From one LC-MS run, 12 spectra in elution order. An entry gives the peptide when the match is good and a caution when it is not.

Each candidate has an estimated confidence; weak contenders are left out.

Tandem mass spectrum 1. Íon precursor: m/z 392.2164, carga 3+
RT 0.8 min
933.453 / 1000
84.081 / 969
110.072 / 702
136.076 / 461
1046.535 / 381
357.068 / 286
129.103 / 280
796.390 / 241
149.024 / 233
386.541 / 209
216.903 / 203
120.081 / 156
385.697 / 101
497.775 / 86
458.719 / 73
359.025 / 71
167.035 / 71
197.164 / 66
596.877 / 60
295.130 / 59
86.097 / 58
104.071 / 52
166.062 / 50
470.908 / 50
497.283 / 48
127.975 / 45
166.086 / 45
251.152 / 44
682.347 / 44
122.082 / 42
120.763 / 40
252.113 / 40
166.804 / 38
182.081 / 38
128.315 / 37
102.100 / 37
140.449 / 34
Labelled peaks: y1 = 182.081; y5 = 682.347; y6 = 796.390; y7 = 933.453; y8 = 1046.535; b8 2+ = 497.283; y7-NH3 2+ = 458.719; parent-NH3 3+ = 386.541; int IH = 251.152; imm. K-NH3 = 84.081; imm. L/I = 86.097; imm. H = 110.072; imm. Y = 136.076
Match: KIHNERKSY - 95%
Calculated monoisotopic mass: 1173.6255 Da
Backbone bonds with an ion: 5 of 8
From protein: Zinc finger protein 790 (ZNF790, Q6PG37)
Taxon: Homo sapiens

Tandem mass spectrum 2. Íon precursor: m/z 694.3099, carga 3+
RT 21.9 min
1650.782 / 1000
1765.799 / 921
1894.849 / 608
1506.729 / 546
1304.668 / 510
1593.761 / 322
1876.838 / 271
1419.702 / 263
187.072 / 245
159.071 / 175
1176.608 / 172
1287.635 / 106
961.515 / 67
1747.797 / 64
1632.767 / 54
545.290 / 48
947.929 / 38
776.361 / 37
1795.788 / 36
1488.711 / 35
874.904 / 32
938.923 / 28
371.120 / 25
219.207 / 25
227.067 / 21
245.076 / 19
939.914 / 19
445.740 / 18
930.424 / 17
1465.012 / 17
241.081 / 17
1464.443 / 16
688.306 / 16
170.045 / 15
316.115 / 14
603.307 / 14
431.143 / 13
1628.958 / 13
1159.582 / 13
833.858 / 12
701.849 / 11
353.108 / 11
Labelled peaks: y9 2+ = 445.740; y10 = 961.515; y11 2+ = 545.290; y12 = 1176.608; y13 = 1304.668; y14 = 1419.702; y15 = 1506.729; y16 = 1593.761; y17 = 1650.782; y18 = 1765.799; y19 = 1894.849; y19 2+ = 947.929; b2 = 187.072; b3 = 316.115; b4 = 431.143; y12-NH3 = 1159.582; y13-NH3 = 1287.635; y15-H2O = 1488.711; y17-H2O = 1632.767; y18-H2O = 1747.797; y19-H2O = 1876.838; y19-H2O 2+ = 938.923; parent-H2O 3+ = 688.306; int ED-H2O = 227.067; int ED = 245.076
Match: GEEDGSSDQSQASGTTGGRRV - 99%
Calculated monoisotopic mass: 2079.9053 Da
Backbone bonds with an ion: 11 of 20
From protein: Melanoma-associated antigen D2 (MAGED2, Q9UNF1)
Taxon: Homo sapiens

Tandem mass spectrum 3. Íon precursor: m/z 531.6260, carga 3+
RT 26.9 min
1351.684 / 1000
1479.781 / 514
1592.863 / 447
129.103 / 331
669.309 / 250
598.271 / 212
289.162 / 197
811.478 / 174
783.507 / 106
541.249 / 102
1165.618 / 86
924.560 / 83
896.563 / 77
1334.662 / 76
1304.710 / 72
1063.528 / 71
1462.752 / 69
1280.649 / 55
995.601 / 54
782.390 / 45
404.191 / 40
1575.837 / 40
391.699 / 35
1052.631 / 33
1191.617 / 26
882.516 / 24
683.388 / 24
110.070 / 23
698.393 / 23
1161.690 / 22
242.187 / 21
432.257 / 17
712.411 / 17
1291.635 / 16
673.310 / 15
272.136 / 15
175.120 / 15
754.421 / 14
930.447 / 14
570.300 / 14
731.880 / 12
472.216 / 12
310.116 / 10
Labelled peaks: y1 = 175.120; y2 = 289.162; y3 = 404.191; y4 = 541.249; y5 = 598.271; y6 = 669.309; y7 = 782.390; y7 2+ = 391.699; y11 = 1165.618; y12 = 1280.649; y13 = 1351.684; y14 = 1479.781; b2 = 242.187; b7 = 712.411; b8 = 811.478; b9 = 924.560; b10 = 995.601; b11 = 1052.631; b13 = 1304.710; y2-NH3 = 272.136; y13-NH3 = 1334.662; y14-NH3 = 1462.752; y14-NH3 2+ = 731.880; a9 = 896.563; parent = 1592.863; int GHD = 310.116; imm. H = 110.070
Match: LKADRAGVLAGHDNR - 99%
Calculated monoisotopic mass: 1591.8543 Da
Backbone bonds with an ion: 12 of 14
From protein: Guanine nucleotide-binding protein G(I)/G(S)/G(T) subunit beta-1 (GNB1, P62873)
Taxon: Homo sapiens

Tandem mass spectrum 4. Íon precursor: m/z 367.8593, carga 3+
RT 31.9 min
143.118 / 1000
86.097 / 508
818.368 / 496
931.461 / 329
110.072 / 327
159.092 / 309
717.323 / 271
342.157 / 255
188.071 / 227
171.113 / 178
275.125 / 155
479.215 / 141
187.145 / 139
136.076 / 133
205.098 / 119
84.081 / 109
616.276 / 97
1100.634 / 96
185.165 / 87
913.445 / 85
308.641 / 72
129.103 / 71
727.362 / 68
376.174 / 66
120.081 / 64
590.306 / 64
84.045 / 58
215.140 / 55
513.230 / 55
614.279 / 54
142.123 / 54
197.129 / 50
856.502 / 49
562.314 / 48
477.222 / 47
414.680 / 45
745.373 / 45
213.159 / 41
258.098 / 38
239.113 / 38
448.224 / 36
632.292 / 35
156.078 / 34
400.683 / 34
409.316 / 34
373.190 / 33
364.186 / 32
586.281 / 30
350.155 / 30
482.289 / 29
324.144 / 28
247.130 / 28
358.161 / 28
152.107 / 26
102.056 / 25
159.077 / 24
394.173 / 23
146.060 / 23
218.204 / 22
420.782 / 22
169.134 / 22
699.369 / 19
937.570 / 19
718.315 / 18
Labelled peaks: y1 = 205.098; y2 = 342.157; y3 = 479.215; y4 = 616.276; y4 2+ = 308.641; y5 = 717.323; y6 = 818.368; y7 = 931.461; b2 = 171.113; y2-H2O = 324.144; y6-H2O 2+ = 400.683; y7-H2O = 913.445; a2 = 143.118; int VL-CO = 185.165; int LT-CO = 187.145; int LT-H2O = 197.129; int VL = 213.159; int LT = 215.140; int TH = 239.113; int HH-CO = 247.130; int HH = 275.125; int THH-H2O = 358.161; int THH = 376.174; int TTHH = 477.222; int THHH = 513.230; imm. L/I = 86.097; imm. H = 110.072; imm. W = 159.092
Match: AVLTTHHHW - 99%
Calculated monoisotopic mass: 1100.5516 Da
Backbone bonds with an ion: 7 of 8
From protein: Hydroxyacylglutathione hydrolase-like protein (HAGHL, Q6PII5)
Taxon: Homo sapiens

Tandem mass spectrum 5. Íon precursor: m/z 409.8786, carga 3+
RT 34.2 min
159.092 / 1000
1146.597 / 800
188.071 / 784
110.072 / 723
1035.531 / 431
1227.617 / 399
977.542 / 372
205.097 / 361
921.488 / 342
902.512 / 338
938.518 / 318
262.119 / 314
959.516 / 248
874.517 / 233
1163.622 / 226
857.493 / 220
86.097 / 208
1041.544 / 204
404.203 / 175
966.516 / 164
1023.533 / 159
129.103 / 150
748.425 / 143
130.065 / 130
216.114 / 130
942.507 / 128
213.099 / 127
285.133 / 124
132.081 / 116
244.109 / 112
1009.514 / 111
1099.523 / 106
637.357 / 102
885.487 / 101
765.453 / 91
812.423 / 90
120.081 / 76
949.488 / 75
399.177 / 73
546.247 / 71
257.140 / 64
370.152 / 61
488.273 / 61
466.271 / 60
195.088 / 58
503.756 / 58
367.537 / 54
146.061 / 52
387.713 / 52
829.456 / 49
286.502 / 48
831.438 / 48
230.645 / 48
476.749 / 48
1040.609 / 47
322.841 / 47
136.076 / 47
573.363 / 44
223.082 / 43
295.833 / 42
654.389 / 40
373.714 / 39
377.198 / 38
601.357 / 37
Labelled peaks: y1 = 205.097; y2 = 262.119; y3 = 399.177; y4 = 546.247; b6 = 829.456; b7 = 966.516; b8 = 1023.533; y2-H2O = 244.109; b6-NH3 = 812.423; b7-NH3 = 949.488; b8-NH3 2+ = 503.756; a7 = 938.518; parent-NH3 3+ = 404.203; parent = 1227.617; imm. L/I = 86.097; imm. H = 110.072; imm. F = 120.081; imm. W = 159.092
Match: IRQFHFHGW - 85%
Calculated monoisotopic mass: 1226.6097 Da
Backbone bonds with an ion: 4 of 8
From protein: Receptor-type tyrosine-protein phosphatase alpha (PTPRA, P18433)
Taxon: Homo sapiens

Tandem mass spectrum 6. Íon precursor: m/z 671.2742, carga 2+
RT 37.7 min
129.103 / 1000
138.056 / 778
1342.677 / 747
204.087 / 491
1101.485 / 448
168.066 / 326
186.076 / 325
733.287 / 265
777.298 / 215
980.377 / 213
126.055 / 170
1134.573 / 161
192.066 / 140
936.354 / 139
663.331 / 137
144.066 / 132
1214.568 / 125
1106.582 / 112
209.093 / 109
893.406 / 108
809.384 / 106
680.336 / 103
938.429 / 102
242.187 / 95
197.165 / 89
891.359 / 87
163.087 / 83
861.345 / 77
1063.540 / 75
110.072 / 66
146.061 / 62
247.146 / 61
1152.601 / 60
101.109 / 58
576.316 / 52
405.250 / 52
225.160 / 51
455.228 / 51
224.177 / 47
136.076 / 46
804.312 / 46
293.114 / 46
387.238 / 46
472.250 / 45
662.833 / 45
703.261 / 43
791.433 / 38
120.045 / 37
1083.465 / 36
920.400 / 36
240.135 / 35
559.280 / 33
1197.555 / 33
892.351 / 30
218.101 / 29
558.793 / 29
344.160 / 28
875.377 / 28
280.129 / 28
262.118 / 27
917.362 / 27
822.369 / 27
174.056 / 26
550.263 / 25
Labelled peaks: no assignments
Match: none found

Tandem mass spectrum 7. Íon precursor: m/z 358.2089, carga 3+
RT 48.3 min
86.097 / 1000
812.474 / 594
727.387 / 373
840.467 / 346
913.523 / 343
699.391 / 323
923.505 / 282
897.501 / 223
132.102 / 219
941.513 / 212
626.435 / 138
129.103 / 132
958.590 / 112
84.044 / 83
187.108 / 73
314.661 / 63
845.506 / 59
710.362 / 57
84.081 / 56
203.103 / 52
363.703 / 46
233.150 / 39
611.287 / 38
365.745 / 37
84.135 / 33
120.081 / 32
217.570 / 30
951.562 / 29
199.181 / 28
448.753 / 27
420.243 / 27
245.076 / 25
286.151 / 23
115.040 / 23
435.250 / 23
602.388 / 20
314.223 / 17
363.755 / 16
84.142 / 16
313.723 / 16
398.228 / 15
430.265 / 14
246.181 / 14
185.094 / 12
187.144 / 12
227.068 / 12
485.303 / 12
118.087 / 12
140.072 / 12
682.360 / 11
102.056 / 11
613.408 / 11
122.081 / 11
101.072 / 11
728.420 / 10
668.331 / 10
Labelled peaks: y1 = 132.102; y2 = 233.150; b2 = 286.151; b5 2+ = 314.661; b6 = 727.387; b7 = 840.467; b8 = 941.513; b5-NH3 = 611.287; b6-NH3 = 710.362; b8-H2O = 923.505; a6 = 699.391; a7 = 812.474; a8 = 913.523; imm. E-H2O = 84.044; imm. L/I = 86.097; imm. E = 102.056
Match: REREGVITI - 90%
Calculated monoisotopic mass: 1071.6037 Da
Backbone bonds with an ion: 5 of 8
From protein: Integrin beta-4 (ITGB4, P16144)
Taxon: Homo sapiens

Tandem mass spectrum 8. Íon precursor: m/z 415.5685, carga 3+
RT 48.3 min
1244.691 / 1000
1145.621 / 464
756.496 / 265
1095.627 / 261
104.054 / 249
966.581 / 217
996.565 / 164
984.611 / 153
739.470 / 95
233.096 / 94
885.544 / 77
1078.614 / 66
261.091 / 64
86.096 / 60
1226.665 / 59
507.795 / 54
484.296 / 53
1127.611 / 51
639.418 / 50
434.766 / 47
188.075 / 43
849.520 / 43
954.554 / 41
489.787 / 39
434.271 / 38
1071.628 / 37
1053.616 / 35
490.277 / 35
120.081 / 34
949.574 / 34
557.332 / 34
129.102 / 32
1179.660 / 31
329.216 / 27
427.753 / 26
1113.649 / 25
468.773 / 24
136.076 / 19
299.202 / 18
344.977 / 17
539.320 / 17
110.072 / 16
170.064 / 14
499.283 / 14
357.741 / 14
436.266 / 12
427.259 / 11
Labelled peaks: y6 = 756.496; y7 2+ = 436.266; y8 = 984.611; y9 = 1113.649; y9 2+ = 557.332; b2 = 261.091; b9 = 1127.611; y6-NH3 = 739.470; y7-H2O 2+ = 427.259; y7-NH3 2+ = 427.753; y8-NH3 2+ = 484.296; a2 = 233.096; parent = 1244.691; imm. L/I = 86.096; imm. M = 104.054
Match: MELDGRRIRV - 95%
Calculated monoisotopic mass: 1243.6819 Da
Backbone bonds with an ion: 5 of 9

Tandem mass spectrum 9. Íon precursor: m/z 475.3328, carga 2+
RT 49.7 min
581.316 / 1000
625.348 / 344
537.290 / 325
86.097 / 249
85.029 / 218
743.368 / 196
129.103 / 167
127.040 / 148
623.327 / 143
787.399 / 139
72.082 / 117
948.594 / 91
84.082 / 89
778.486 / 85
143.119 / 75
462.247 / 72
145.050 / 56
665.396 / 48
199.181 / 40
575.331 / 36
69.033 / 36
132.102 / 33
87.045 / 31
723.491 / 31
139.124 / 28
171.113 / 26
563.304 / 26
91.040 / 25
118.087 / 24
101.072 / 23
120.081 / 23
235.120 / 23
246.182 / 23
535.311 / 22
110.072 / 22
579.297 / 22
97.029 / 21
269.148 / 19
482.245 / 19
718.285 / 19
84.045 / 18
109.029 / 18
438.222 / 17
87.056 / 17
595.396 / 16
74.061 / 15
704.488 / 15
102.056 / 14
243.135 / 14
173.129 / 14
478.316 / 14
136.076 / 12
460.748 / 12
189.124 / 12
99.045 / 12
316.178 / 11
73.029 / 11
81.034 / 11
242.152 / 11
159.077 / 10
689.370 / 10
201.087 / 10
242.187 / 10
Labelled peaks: y1 = 118.087; y2 = 246.182; y5 = 595.396; y6 = 723.491; b6 = 704.488; a2 = 199.181; imm. V = 72.082; imm. K-NH3 = 84.082; imm. L/I = 86.097; imm. H = 110.072
Match: LIKHLVKV - 40%

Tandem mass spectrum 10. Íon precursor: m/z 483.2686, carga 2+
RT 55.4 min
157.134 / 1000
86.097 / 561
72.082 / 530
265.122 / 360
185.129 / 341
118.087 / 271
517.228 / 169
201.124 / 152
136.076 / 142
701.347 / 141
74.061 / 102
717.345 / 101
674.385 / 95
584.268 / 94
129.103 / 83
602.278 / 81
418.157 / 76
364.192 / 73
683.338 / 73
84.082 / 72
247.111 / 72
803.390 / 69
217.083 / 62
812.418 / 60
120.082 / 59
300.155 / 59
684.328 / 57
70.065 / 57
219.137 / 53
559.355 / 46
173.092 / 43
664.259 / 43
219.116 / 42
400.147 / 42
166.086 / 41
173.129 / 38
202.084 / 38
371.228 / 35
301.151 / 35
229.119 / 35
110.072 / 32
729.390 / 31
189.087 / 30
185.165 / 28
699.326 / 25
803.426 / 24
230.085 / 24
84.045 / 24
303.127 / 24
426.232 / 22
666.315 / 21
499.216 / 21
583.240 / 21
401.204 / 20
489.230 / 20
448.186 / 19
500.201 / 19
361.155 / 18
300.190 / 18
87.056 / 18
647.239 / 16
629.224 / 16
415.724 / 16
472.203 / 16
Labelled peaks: no assignments
Match: unidentified
Some peaks fit a peptide that may have been co-isolated: ALDTSNVM(+15.99)V, 2+, precursor 483.24. Ions: y1 = 118.087; b2 = 185.129; y2 = 265.122; b3 = 300.155; y3 = 364.192; b4 = 401.204; b6 = 602.278; y6 = 666.315; b7 = 701.347

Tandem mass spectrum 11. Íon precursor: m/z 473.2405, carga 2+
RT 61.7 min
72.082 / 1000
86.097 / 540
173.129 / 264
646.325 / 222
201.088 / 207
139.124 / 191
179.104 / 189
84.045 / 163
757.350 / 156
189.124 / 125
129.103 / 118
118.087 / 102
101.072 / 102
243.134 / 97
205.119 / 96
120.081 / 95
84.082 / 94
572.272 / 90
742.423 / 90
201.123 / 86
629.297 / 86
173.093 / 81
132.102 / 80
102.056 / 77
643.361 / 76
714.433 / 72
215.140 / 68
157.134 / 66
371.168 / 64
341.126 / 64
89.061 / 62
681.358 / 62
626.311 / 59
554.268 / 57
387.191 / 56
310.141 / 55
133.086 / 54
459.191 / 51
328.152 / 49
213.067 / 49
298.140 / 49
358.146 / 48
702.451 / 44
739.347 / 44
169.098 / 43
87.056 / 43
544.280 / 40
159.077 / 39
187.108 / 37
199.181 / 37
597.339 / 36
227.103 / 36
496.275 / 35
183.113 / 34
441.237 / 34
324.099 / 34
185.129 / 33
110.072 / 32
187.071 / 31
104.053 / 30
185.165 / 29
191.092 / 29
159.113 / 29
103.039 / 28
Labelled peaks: no assignments
Match: no peptide assigned

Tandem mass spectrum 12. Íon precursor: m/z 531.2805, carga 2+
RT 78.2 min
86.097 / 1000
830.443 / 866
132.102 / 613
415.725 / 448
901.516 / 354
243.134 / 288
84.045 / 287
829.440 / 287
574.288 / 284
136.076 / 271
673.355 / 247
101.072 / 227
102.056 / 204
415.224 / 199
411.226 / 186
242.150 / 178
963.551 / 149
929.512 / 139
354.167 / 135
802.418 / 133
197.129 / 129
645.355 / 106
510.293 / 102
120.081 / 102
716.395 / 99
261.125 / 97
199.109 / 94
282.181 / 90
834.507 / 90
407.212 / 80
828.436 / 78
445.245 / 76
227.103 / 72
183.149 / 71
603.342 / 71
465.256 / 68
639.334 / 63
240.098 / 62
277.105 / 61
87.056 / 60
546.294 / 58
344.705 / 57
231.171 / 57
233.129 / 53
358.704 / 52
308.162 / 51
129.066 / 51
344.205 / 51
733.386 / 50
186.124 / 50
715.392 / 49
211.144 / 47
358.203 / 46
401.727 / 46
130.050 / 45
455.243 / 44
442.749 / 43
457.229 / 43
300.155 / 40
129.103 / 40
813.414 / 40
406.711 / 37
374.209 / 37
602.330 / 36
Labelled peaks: y1 = 132.102; b2 = 261.125; b3 = 374.209; b4 = 445.245; b5 = 574.288; b6 = 673.355; y2-H2O = 242.150; y2-NH3 = 243.134; a2 = 233.129; a5 = 546.294; int PIA = 282.181; int AEV = 300.155; int PIAE = 411.226; int PIAEV = 510.293; int PIAEVE = 639.334; imm. E-H2O = 84.045; imm. L/I = 86.097; imm. Q = 101.072; imm. E = 102.056; imm. Y = 136.076
Match: YPIAEVEQL - 90%
Calculated monoisotopic mass: 1060.5441 Da
Backbone bonds with an ion: 6 of 8
From protein: Lon protease homolog 2, peroxisomal (LONP2, Q86WA8)
Taxon: Homo sapiens

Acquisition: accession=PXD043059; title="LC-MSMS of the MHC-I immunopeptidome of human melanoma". Sampled organism(s): Homo sapiens. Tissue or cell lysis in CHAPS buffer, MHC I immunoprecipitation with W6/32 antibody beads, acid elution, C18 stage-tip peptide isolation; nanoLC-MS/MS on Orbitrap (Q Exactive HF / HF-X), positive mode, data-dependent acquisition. The sample: extract: MHC class I immunoprecipitated peptides. Note that the peptides were measured with no protease digestion.